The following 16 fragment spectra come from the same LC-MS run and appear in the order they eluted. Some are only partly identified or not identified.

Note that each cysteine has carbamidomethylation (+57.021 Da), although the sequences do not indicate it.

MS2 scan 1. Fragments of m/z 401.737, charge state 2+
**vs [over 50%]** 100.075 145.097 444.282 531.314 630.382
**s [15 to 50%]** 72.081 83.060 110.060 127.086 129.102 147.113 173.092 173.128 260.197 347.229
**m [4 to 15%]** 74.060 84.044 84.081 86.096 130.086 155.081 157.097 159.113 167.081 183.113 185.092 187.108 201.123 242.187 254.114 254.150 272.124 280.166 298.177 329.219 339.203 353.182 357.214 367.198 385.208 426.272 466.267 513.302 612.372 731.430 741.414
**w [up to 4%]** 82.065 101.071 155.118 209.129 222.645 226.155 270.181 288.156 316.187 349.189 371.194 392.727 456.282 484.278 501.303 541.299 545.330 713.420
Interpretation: KEVDALK
Confidence: very low, 35%
Alternative assignments: KPTESLK - very low, 5%
Precursor neutral mass: 801.459 Da
Annotated peaks under the best match: 72.08 [immonium V]; 84.04 [immonium E-H2O]; 84.08 [immonium K-NH3]; 86.10 [immonium L/I]; 129.10 [y1-H2O]; 130.09 [y1-NH3]; 147.11 [y1]; 242.19 [y2-H2O]; 260.20 [y2]; 329.22 [a3]; 339.20 [b3-H2O]; 357.21 [b3]; 392.73 [precursor-H2O++]; 545.33 [y5]

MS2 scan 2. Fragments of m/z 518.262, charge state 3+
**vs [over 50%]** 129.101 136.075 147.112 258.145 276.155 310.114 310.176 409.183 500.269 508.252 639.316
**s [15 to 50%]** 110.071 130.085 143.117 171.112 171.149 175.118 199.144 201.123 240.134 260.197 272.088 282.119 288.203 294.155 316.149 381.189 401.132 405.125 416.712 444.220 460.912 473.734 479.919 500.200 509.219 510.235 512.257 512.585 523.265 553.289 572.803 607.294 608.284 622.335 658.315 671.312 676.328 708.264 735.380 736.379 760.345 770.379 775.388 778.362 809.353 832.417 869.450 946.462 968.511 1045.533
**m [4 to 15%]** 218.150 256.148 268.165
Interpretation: not identified
Precursor neutral mass: 1551.764 Da

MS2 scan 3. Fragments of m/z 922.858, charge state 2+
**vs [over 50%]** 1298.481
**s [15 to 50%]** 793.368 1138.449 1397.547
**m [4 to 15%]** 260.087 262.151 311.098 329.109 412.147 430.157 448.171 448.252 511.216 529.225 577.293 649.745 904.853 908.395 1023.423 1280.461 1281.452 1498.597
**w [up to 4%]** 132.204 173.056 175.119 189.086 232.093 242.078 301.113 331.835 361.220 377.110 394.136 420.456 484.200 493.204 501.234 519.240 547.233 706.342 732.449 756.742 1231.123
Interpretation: no peptide assigned
Precursor neutral mass: 1843.701 Da

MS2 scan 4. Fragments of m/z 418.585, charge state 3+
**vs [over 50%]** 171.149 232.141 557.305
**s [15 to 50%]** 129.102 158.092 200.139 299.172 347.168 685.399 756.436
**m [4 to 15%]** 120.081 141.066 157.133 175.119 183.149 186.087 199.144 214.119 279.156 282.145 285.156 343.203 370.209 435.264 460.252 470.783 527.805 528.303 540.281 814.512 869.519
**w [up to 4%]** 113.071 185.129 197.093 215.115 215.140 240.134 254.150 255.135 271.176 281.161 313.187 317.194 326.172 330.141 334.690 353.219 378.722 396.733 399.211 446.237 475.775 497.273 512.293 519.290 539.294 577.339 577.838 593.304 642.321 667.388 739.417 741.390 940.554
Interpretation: no peptide assigned
Precursor neutral mass: 1252.733 Da
Some peaks fit a peptide that may have been co-isolated: VVNALAKPIDGR/3 at m/z 418.25, with 175.12 [y1]; 199.14 [b2]; 232.14 [y2]; 313.19 [b3]; 347.17 [y3]; 460.25 [y4]; 557.31 [y5]; 685.40 [y6]; 756.44 [y7]; 869.52 [y8]; 940.55 [y9]

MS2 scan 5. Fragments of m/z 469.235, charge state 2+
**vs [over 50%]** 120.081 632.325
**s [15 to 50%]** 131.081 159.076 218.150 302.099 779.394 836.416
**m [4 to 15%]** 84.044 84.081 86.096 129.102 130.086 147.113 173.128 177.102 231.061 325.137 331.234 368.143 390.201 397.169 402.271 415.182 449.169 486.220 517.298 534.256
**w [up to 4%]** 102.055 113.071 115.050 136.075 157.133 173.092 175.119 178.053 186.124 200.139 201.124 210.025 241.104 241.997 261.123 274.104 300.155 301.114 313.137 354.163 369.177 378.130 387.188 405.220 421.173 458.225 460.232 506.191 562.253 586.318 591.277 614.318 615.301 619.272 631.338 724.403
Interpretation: not identified
Precursor neutral mass: 936.455 Da

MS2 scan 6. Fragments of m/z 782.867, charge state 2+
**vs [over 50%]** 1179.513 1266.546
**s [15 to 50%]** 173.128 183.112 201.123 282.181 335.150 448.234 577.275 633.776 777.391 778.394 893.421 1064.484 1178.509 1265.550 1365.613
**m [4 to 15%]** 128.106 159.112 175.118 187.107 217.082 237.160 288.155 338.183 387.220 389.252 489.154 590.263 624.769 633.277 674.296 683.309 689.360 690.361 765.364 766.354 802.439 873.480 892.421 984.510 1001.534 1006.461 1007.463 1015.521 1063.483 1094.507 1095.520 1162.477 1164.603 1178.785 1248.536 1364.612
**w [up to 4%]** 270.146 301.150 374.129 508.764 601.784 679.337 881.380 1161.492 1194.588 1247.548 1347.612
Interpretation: unassigned
Precursor neutral mass: 1563.719 Da

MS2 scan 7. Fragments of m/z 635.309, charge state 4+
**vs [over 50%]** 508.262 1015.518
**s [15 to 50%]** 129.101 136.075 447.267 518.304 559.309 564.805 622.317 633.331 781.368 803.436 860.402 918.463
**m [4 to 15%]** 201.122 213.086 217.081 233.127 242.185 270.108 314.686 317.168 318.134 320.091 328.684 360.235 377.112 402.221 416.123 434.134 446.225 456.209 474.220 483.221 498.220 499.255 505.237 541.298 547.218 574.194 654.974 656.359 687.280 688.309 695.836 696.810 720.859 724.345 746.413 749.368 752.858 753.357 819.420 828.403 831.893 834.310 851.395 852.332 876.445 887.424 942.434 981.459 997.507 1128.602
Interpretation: not identified
Precursor neutral mass: 2537.207 Da

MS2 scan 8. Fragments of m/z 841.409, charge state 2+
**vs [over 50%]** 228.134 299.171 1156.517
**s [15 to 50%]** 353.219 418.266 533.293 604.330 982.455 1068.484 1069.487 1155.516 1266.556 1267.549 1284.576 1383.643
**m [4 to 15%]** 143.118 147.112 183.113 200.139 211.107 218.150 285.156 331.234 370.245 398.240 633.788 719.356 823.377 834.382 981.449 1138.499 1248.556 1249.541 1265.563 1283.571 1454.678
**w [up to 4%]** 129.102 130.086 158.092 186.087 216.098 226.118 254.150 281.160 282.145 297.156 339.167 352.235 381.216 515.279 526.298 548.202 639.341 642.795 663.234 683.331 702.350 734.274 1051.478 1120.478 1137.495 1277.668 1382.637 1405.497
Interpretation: not identified
Precursor neutral mass: 1680.803 Da
Some peaks fit a peptide that may have been co-isolated: LNAVQSSFDDADSIAK/2 at m/z 840.91, with 147.11 [y1]; 218.15 [y2]; 228.13 [b2]; 299.17 [b3]; 331.23 [y3]; 398.24 [b4]; 418.27 [y4]; 526.30 [b5]; 533.29 [y5]; 604.33 [y6]; 719.36 [y7]; 834.38 [y8]; 981.45 [y9]; 1068.48 [y10]; 1155.52 [y11]; 1283.57 [y12]; 1382.64 [y13]

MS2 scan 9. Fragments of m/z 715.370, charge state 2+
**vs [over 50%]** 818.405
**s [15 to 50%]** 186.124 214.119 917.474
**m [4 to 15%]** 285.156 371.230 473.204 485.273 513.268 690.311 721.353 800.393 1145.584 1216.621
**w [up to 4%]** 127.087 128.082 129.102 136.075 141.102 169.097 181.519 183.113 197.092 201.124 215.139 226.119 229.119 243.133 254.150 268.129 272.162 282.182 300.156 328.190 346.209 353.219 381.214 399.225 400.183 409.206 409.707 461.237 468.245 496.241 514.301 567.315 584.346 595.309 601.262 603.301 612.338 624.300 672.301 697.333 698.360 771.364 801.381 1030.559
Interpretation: unidentified
Precursor neutral mass: 1428.725 Da

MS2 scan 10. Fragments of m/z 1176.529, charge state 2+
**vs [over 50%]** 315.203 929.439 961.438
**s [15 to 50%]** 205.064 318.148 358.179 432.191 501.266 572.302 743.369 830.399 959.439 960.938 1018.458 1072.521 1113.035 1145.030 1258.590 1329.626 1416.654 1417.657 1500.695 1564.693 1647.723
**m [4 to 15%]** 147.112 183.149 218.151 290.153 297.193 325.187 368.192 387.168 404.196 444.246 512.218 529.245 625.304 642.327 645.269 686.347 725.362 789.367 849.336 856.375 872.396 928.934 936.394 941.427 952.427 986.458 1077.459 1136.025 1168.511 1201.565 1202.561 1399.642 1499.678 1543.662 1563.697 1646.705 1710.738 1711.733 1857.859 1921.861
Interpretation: unknown
Precursor neutral mass: 2351.043 Da

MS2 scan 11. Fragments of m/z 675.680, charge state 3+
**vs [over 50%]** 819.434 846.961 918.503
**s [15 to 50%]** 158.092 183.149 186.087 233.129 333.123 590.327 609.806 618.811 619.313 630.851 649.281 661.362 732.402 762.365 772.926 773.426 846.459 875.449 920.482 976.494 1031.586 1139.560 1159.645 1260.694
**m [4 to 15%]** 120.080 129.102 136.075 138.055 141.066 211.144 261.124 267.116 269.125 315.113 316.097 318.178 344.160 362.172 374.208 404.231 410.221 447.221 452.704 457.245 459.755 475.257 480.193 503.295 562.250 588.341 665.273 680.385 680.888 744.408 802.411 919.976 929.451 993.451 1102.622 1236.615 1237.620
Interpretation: unidentified
Precursor neutral mass: 2024.018 Da
Some peaks fit a peptide that may have been co-isolated: NAM(ox)FGGAVTGALVSAASNNKK/3 at m/z 675.35, with 186.09 [b2]; 333.12 [b3]; 480.19 [b4]; 503.30 [y4]; 590.33 [y5]; 661.36 [y6]; 665.27 [b7]; 732.40 [y7]; 819.43 [y8]; 918.50 [y9]; 993.45 [b11]; 1031.59 [y10]; 1102.62 [y11]; 1159.65 [y12]; 1260.69 [y13]

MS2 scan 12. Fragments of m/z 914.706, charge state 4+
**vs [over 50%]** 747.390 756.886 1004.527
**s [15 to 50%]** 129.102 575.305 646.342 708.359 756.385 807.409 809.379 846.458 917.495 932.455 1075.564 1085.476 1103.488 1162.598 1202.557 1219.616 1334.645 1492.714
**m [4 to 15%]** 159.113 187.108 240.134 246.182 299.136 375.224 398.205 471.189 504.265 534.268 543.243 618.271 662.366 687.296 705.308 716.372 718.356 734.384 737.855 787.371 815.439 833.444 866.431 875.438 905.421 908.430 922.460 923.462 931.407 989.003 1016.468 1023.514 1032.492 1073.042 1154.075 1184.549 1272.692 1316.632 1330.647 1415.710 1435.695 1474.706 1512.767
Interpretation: no peptide assigned
Precursor neutral mass: 3654.795 Da

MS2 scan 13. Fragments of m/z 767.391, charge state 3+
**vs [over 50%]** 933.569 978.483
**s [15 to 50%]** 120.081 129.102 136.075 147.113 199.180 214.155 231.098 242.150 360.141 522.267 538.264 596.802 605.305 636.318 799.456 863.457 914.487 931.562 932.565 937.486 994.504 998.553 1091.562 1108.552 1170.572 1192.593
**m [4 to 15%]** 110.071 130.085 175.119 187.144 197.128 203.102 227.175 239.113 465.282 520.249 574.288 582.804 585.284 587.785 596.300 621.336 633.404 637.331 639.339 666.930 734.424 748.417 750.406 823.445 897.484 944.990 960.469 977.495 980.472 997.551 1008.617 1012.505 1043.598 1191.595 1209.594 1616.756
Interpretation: no peptide assigned
Precursor neutral mass: 2299.151 Da

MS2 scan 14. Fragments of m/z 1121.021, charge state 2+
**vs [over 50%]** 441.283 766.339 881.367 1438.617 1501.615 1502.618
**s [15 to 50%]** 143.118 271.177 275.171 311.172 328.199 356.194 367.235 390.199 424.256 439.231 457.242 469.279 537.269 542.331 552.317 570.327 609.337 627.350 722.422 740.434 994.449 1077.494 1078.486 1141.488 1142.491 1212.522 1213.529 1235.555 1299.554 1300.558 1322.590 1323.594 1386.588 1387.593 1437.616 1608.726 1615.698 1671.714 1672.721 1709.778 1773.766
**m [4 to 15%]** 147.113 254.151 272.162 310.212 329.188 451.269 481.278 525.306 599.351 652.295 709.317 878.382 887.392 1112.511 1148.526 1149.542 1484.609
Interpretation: unidentified
Precursor neutral mass: 2240.027 Da

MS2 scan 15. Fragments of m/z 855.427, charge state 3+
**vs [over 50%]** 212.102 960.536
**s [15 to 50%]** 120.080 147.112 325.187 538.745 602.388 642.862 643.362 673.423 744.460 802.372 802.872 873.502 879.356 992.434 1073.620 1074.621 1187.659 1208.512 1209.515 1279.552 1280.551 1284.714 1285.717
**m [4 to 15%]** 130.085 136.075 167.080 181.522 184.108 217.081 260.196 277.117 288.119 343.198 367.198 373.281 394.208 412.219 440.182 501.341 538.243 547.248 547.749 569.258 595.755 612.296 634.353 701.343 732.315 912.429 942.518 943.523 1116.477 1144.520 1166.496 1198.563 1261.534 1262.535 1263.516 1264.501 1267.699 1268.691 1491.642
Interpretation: unassigned
Precursor neutral mass: 2563.259 Da
Some peaks fit a peptide that may have been co-isolated: YPLNEDM(ox)LTDAPNLSEAATQLIK/3 at m/z 855.09, with 147.11 [y1]; 260.20 [y2]; 373.28 [y3]; 501.34 [y4]; 602.39 [y5]; 673.42 [y6]; 732.32 [b6]; 744.46 [y7]; 873.50 [y8]; 879.36 [b7]; 960.54 [y9]; 992.43 [b8]; 1073.62 [y10]; 1187.66 [y11]; 1208.51 [b10]; 1279.55 [b11]; 1284.71 [y12]

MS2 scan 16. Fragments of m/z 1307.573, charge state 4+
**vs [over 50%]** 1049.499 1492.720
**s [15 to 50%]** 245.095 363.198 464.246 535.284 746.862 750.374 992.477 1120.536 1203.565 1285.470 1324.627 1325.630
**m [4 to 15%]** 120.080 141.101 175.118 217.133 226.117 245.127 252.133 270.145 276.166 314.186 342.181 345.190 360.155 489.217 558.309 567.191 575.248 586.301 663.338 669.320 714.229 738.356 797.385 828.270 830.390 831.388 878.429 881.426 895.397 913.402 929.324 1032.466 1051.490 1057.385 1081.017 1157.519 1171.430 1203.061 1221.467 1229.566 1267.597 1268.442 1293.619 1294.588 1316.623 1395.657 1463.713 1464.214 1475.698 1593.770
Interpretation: unidentified
Precursor neutral mass: 5226.263 Da

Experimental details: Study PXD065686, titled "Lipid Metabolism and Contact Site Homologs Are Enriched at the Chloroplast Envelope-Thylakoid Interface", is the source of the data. The biological source of the sample is Lathyrus oleraceus. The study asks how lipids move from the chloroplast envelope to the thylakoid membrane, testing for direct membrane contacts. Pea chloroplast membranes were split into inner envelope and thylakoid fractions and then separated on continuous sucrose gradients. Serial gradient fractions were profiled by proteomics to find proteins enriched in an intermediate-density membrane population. Conditions of this sample: material: chloroplast membrane fraction; extract: sucrose gradient membrane fraction, in-gel tryptic digest. Proteolysis was carried out with trypsin. The mass spectrometer used for acquisition was Orbitrap Eclipse.